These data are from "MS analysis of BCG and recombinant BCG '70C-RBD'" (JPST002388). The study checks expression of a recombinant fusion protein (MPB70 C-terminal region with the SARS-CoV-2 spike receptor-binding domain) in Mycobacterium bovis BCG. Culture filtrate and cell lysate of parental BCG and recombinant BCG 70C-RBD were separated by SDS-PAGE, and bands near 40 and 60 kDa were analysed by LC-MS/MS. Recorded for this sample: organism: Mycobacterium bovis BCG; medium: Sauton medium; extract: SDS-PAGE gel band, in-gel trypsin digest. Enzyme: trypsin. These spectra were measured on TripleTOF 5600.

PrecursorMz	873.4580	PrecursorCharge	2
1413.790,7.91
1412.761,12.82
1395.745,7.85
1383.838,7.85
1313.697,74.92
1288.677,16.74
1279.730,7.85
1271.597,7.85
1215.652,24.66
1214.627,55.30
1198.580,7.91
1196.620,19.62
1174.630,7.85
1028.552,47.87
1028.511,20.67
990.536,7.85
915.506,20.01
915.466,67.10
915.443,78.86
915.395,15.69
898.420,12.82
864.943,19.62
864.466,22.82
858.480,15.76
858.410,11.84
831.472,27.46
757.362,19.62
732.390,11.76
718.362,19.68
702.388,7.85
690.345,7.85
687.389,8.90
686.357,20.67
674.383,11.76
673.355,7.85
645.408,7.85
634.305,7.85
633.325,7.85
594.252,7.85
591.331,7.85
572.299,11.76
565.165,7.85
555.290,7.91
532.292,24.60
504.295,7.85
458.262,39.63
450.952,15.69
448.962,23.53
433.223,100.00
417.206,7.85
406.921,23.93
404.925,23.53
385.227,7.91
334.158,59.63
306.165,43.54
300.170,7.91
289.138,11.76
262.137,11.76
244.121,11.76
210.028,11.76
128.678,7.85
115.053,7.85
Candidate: WFVVWLGTANNPVDK
Est. probability: 99%
Mods: none; Theoretical neutral mass: 1744.8937 Da; Precursor error: +4.4 ppm; Share of listed intensity explained: 59%; Bonds covered: 9 of 14
Fragment annotation: y_2 = 262.137; y_4 = 458.262; y_5 = 572.299; y_6 = 686.357; y_9 = 915.443; y_10 = 1028.552; y_11 = 1214.627; y_12 = 1313.697; y_13 = 1412.761; b_2 = 334.158; b_3 = 433.223; b_4 = 532.292; b_5 = 718.362; b_6 = 831.472; y_9-NH3 = 898.420; y_11-H2O = 1196.620; y_13-NH3 = 1395.745; b_11-NH3 = 1271.597; a_2 = 306.165; a_4 = 504.295; precursor-H2O++ = 864.466; precursor-NH3++ = 864.943; int WL = 300.170; int VVW = 385.227